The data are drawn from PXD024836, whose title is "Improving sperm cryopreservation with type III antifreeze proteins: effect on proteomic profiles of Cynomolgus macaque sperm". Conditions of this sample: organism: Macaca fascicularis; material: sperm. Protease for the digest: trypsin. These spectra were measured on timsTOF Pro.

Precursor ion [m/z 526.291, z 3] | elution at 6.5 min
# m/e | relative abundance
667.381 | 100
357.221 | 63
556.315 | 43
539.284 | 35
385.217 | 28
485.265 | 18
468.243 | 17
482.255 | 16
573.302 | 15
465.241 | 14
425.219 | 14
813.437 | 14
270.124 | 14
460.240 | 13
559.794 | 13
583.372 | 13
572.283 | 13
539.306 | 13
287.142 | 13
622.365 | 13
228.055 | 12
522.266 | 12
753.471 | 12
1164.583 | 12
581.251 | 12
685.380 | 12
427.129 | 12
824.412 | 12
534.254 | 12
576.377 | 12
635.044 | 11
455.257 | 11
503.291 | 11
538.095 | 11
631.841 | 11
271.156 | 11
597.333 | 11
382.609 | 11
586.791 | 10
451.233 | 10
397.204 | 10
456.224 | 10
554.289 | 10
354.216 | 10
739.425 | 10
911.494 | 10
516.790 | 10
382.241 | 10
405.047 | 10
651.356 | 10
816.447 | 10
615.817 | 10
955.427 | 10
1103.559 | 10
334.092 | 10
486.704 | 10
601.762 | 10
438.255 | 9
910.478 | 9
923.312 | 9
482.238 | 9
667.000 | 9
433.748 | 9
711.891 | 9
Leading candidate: REVPGKPQLEQAPK (99%)
Elemental formula: C69H117N21O21 | Calculated monoisotopic mass: 1575.8733 Da | Explained intensity: 38% | Bond coverage: 7 of 13 | Peptide ends: one end was not made by the enzyme | Residues whose order the peaks leave open: R1-V3, P4-G5, E10-Q11, A12-K14
Peaks accounted for: 357.221 a3 | 382.241 int. VPGK | 385.217 b3 | 465.241 b4-NH3 | 468.243 int. PQLE | 503.291 b9++ | 522.266 b5-NH3 | 539.284 b5 | 539.306 y10-H2O++ | 554.289 y5-H2O | 631.841 b11++ | 667.381 b6 | 685.380 y6 | 813.437 y7 | 910.478 y8